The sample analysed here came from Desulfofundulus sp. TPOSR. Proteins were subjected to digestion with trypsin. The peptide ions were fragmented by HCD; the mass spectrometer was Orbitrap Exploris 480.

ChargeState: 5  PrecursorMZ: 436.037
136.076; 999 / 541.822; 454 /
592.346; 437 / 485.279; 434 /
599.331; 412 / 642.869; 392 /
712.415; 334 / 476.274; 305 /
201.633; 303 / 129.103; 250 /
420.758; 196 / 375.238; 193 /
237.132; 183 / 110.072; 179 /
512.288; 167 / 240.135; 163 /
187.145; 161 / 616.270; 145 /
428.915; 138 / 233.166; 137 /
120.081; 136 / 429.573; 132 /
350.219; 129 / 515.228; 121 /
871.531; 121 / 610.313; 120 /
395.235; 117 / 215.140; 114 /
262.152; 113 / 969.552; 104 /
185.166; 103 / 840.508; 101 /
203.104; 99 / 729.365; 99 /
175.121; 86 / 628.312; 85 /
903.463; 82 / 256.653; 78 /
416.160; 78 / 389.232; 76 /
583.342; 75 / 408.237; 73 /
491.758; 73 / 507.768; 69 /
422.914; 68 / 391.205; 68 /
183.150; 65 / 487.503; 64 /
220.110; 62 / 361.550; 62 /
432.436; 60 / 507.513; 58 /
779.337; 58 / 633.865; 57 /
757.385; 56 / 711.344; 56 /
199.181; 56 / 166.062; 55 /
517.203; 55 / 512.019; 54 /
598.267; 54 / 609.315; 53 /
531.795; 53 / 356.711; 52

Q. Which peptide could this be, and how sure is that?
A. LVHYDTYTTIEKISHLSR - 0.99

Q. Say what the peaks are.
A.
ion	m/z
imm H	110.072
imm Y	136.076
y1	175.121
a2	185.166
internal-TI-CO	187.145
internal-TT	203.104
internal-TI	215.140
y4++	256.653
y2	262.152
b3	350.219
y6++	356.711
y9+++	361.550
y3	375.238
y10+++	395.235
internal-HYD	416.160
y7++	420.758
y11+++	428.915
prec-H2O^5	432.436
y8-H2O++	476.274
y8++	485.279
internal-VHYD	515.228
internal-HYDT	517.203
y9++	541.822
y10-H2O++	583.342
y10++	592.346
y5	599.331
b5	628.312
y11-H2O++	633.865
y11++	642.869
b6-H2O	711.344
y6	712.415
b6	729.365
y7	840.508
y8	969.552

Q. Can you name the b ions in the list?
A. b3, b5 and b6.

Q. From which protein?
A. DRTGG domain-containing protein (SAMN02745219_01242, A0A1M6EMC6, Desulfofundulus thermosubterraneus), residues 301 to 318.

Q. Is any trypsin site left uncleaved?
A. 1, after K12.